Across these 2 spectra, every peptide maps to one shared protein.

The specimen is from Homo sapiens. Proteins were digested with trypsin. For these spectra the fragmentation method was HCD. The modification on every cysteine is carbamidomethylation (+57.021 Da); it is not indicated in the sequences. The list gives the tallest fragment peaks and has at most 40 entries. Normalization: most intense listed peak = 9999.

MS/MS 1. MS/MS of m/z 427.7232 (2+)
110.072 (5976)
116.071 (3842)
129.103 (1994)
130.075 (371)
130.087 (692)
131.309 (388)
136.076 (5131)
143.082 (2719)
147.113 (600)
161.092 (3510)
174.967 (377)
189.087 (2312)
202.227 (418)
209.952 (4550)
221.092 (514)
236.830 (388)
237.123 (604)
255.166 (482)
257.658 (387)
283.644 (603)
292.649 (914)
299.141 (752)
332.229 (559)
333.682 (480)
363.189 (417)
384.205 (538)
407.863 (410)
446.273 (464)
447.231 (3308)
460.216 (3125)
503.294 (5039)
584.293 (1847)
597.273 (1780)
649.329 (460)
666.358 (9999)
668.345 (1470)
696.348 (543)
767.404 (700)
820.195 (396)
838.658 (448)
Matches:
1. STYGNGKK - 0.99
Identified fragments:
m/z 129.103: y1-H2O
m/z 130.087: y1-NH3
m/z 136.076: immonium Y
m/z 147.113: y1
m/z 161.092: a2
m/z 189.087: b2
m/z 221.092: int(YG)
m/z 332.229: y3
m/z 333.682: y6++
m/z 384.205: y7++
m/z 446.273: y4
m/z 503.294: y5
m/z 649.329: y6-NH3
m/z 666.358: y6
m/z 767.404: y7

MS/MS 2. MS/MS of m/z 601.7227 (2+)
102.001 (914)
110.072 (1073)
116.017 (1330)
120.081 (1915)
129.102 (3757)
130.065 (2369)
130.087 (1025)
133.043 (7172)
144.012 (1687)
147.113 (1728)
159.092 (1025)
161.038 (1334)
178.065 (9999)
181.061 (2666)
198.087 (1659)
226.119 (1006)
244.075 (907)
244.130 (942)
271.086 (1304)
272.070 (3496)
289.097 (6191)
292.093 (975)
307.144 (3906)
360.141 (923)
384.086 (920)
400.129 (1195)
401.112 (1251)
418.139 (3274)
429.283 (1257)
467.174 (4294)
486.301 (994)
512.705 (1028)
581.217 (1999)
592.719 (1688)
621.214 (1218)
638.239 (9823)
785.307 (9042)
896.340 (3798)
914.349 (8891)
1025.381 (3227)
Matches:
1. CQEFGNCCK - 0.99
Identified fragments:
m/z 120.081: immonium F
m/z 129.102: y1-H2O
m/z 130.087: y1-NH3
m/z 133.043: a1
m/z 147.113: y1
m/z 271.086: b2-H2O
m/z 272.070: b2-NH3
m/z 289.097: b2
m/z 307.144: y2
m/z 400.129: b3-H2O
m/z 401.112: b3-NH3
m/z 418.139: b3
m/z 467.174: y3
m/z 512.705: y8-H2O++
m/z 581.217: y4
m/z 592.719: prec-H2O++
m/z 621.214: y5-NH3
m/z 638.239: y5
m/z 785.307: y6
m/z 896.340: y7-H2O
m/z 914.349: y7
m/z 1025.381: y8-NH3

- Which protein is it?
  Uridylate-specific endoribonuclease (ENDOU, P21128).

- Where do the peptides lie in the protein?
  CQEFGNCCK (110-118), STYGNGKK (392-399).

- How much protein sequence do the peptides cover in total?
  17 of 410 residues covered (4%).